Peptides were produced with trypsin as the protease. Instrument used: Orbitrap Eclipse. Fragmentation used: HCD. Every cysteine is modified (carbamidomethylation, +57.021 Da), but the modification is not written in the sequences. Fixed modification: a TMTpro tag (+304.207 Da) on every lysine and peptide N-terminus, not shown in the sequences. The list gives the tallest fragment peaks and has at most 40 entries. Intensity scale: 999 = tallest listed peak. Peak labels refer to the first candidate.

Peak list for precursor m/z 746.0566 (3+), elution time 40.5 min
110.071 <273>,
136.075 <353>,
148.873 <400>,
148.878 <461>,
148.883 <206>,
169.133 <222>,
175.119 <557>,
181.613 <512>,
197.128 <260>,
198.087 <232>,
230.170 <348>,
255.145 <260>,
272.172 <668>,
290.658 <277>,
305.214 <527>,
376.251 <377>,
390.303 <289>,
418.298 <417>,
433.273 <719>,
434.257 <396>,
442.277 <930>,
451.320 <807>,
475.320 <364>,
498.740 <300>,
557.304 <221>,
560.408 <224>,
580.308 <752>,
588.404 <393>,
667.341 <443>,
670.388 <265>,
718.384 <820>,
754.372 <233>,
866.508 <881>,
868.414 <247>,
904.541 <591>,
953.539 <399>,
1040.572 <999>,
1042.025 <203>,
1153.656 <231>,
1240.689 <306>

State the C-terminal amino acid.
The residue is arginine (R).

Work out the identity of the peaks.
175.119  y1
272.172  y2
442.277  y4
557.304  y5
670.388  y6
866.508  y8
953.539  y9
1040.572  y10
1153.656  y11
1240.689  y12
376.251  b1
433.273  b2
580.308  b3
667.341  b4
754.372  b5
868.414  b6
255.145  y2-NH3
169.133  int(PV-CO)
197.128  int(PV)
305.214  tag ion

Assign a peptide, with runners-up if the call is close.
AGM[+15.9949]SSNQSISSPVLDAVPR (secure)

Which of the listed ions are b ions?
b1, b2, b3, b4, b5 and b6.

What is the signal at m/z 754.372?
The peak at m/z 754.372 is assigned to b5, which represents the first 5 residues (AGMSS), charge 1+.

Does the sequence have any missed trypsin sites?
None present.

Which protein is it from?
Serine/arginine repetitive matrix protein 2 (SRRM2, Q9UQ35), residues 1394 to 1412.